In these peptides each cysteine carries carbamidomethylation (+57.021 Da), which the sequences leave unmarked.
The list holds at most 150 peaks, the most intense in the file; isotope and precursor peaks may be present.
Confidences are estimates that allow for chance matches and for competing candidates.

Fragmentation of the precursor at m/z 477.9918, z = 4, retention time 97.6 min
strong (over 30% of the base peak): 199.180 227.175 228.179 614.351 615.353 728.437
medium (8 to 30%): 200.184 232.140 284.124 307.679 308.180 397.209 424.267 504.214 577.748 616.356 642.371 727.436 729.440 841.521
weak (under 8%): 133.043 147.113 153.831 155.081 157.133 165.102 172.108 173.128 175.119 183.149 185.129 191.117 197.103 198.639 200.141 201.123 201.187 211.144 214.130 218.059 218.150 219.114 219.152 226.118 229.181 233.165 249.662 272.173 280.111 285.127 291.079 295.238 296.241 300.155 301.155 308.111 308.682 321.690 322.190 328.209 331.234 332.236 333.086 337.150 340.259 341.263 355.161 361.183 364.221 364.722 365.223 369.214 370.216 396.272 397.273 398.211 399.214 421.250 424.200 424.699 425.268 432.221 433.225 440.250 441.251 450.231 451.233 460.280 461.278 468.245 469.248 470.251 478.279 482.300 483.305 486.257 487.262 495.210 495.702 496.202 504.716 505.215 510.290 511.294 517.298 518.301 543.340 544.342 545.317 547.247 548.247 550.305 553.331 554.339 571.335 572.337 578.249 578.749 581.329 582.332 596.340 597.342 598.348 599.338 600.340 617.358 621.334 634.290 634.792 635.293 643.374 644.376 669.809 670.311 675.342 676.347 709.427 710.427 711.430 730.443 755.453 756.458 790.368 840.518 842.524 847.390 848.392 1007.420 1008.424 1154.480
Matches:
1. GRPIFALFCGDKDAEGR - high, 99%
Molecular formula: C83H129N25O25S
Theoretical neutral mass: 1907.9312 Da
Mass error: +3.6 ppm
Share of listed intensity explained: 20%
Source protein: Thioredoxin domain-containing protein 17 (B5G017)
Protein's organism: Taeniopygia guttata
Measured neutral mass: 1907.938 Da
Residues whose order the peaks leave open: G1-R2, P3-I4
Annotated peaks: 133.043 immonium C(cam), 175.119 y1, 197.103 b2-17, 214.130 b2, 232.140 y2, 321.690 b6^2+, 322.190 b6^2+ iso1, 361.183 y3, 396.272 a4, 397.273 a4 iso1, 424.200 y8^2+, 424.267 b4, 424.699 y8^2+ iso1, 425.268 b4 iso1, 432.221 y4, 433.225 y4 iso1, 495.210 y9-18^2+, 495.702 y9-17^2+, 496.202 y9-17^2+ iso1, 504.214 y9^2+, 504.716 y9^2+ iso1, 505.215 y9^2+ iso2, 543.340 a5, 544.342 a5 iso1, 547.247 y5, 548.247 y5 iso1, 571.335 b5, 572.337 b5 iso1, 577.748 y10^2+, 578.249 y10^2+ iso1, 578.749 y10^2+ iso2, 634.290 y11^2+, 634.792 y11^2+ iso1, 635.293 y11^2+ iso2, 642.371 b6, 643.374 b6 iso1, 644.376 b6 iso2, 669.809 y12^2+, 670.311 y12^2+ iso1, 675.342 y6, 676.347 y6 iso1, 755.453 b7, 756.458 b7 iso1, 790.368 y7, 847.390 y8, 848.392 y8 iso1, 1007.420 y9, 1008.424 y9 iso1, 1154.480 y10

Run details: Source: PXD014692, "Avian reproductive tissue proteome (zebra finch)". Source species: Taeniopygia guttata. Gonads dounced in RIPA buffer, 150 µg protein run on NuPAGE gel, 4 molecular-weight fractions per sample, in-gel trypsin digestion, StageTip desalting; EASY-nLC 1200 C18 215-min gradient, Q Exactive HF Top20 DDA, MaxQuant LFQ. The sample: run type: fraction series; extract: RIPA buffer protein extract, SDS-PAGE in-gel tryptic digest. Digestion: trypsin. Peptide fragmentation: HCD.